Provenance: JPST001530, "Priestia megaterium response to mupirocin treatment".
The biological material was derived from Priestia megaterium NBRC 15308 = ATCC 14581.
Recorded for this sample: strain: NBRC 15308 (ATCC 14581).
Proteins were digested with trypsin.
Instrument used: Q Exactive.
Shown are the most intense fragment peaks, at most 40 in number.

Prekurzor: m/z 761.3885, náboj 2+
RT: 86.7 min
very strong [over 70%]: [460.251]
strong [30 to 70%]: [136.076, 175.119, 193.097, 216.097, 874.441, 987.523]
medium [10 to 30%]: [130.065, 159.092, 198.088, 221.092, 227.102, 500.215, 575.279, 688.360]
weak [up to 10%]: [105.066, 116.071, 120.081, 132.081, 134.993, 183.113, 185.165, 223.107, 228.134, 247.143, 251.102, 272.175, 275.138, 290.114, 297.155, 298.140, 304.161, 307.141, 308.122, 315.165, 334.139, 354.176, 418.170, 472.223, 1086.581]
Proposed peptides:
1) GYSQVLWLDGVER (prob. 0.99)
Mods: none
Molecular formula: C69H104N18O21
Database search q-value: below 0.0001
Protein match: Branched-chain-amino-acid aminotransferase (ilvE, A0A0B6AH93)
Location: 216-228
Organism: Priestia megaterium
Stretches of unproven order: G1-Y2, G10-V11
Peak labels:
y1: 175.12
y2: 304.16
y4: 460.25
y5: 575.28
y6: 688.36
y7: 874.44
y8: 987.52
y9: 1086.58
b2: 221.09
b3: 308.12
b3-H2O: 290.11
b4-H2O: 418.17
a2: 193.10
int. SQ-H2O: 198.09
int. SQ: 216.10
int. YS-CO: 223.11
int. QV: 228.13
int. YS: 251.10
int. SQV-H2O: 297.16
int. SQV: 315.17
immonium Y: 136.08
immonium W: 159.09